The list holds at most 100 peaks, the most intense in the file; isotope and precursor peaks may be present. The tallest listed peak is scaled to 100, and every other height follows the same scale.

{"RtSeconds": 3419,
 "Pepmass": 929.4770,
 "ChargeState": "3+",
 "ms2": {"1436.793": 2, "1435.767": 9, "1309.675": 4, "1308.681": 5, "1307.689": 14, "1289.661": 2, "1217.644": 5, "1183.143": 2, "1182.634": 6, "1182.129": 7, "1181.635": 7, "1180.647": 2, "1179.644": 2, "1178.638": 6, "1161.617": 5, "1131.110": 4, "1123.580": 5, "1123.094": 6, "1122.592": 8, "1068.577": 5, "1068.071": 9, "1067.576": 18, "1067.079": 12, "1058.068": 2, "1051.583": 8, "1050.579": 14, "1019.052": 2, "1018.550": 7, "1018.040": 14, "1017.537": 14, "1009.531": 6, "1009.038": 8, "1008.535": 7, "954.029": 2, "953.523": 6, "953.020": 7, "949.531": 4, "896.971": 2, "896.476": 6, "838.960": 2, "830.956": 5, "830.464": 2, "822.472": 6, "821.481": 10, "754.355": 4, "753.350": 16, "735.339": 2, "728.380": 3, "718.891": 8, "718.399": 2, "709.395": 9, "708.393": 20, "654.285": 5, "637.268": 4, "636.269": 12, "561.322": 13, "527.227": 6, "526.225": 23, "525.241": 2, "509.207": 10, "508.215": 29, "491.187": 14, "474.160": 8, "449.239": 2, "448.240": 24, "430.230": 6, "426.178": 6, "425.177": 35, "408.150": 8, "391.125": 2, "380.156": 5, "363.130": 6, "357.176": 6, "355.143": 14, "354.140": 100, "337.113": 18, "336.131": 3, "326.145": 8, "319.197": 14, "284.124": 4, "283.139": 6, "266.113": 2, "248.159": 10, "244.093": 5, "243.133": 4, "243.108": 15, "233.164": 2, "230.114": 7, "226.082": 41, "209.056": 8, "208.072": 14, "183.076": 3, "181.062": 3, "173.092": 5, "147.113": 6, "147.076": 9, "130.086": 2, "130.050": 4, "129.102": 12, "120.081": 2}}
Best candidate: (-17.03)-QNQATQVELDQLKEQTQLFIEATK, probability 0.99
PTMs: cyclisation to pyroglutamate on the N-terminus; Matched intensity: 87%; Bonds covered: 21 of 23; Protein match: CLOCK-interacting pacemaker (CIPC, Q9C0C6); Residues whose order the peaks leave open: Q1-N2, Q11-L12
Peak labels:
* 120.081 = imm. F
* 129.102 = y1-H2O
* 130.086 = y1-NH3
* 147.113 = y1
* 173.092 = int AT
* 208.072 = b2-H2O
* 209.056 = b2-NH3
* 226.082 = b2
* 230.114 = int TQ
* 243.108 = int NQ
* 243.133 = int EL
* 244.093 = int DQ
* 248.159 = y2
* 319.197 = y3
* 326.145 = a3
* 336.131 = b3-H2O
* 337.113 = b3-NH3
* 354.140 = b3
* 355.143 = b3 iso1
* 357.176 = int QVE
* 408.150 = b4-NH3
* 425.177 = b4
* 426.178 = b4 iso1
* 430.230 = y4-H2O
* 448.240 = y4
* 449.239 = y4 iso1
* 508.215 = b5-H2O
* 526.225 = b5
* 527.227 = b5 iso1
* 561.322 = y5
* 636.269 = b6-H2O
* 637.268 = b6-H2O iso1
* 654.285 = b6
* 708.393 = y6
* 709.395 = y6 iso1
* 718.399 = y12^2+
* 735.339 = b7-H2O
* 753.350 = b7
* 754.355 = b7 iso1
* 821.481 = y7
* 838.960 = y14^2+
* 896.476 = y15^2+
* 896.971 = y15^2+ iso1
* 949.531 = y8
* 953.020 = y16^2+
* 953.523 = y16^2+ iso1
* 954.029 = y16^2+ iso2
* 1008.535 = y17-H2O^2+
* 1009.038 = y17-H2O^2+ iso1
* 1009.531 = y17-H2O^2+ iso2
* 1017.537 = y17^2+
* 1018.040 = y17^2+ iso1
* 1018.550 = y17^2+ iso2
* 1019.052 = y17^2+ iso3
* 1050.579 = y9
* 1051.583 = y9 iso1
* 1058.068 = y18-H2O^2+
* 1067.079 = y18^2+
* 1067.576 = y18^2+ iso1
* 1068.071 = y18^2+ iso2
* 1068.577 = y18^2+ iso3
* 1122.592 = y19-NH3^2+
* 1123.094 = y19-NH3^2+ iso1
* 1131.110 = y19^2+
* 1161.617 = y10-NH3
* 1178.638 = y10
* 1179.644 = y10 iso1
* 1180.647 = y10 iso2
* 1181.635 = y20^2+
* 1182.129 = y20^2+ iso1
* 1182.634 = y20^2+ iso2
* 1183.143 = y20^2+ iso3
* 1289.661 = y11-H2O
* 1307.689 = y11
* 1308.681 = y11 iso1
* 1309.675 = y11 iso2
* 1435.767 = y12

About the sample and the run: The sample originates from Homo sapiens. Digestion enzyme: trypsin. Fragmentation | HCD.